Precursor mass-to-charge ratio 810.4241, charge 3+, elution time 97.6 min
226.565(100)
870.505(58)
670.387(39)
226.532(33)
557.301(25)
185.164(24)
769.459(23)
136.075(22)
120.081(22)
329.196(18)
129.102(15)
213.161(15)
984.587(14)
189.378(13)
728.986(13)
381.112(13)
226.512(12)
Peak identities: 136.075 (imm Y); 185.164 (a2); 213.161 (b2); 329.196 (y3); 557.301 (y5); 670.387 (y6); 769.459 (y7); 870.505 (y8)
Putative peptide: VINEAVEEYLGDNITVIVEPGR (90%)
Molecular formula: C107H173N27O37
Protein match: ornithine decarboxylase (CBS1_00405, A0ABX5QPH4)
Precursor neutral mass: 2428.250 Da

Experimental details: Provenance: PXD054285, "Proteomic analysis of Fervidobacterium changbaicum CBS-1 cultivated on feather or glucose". Species: Fervidobacterium changbaicum. Conditions of this sample: strain: CBS-1; genome: CP026721. Proteins were cut into peptides with trypsin. The data come from Orbitrap Exploris 480.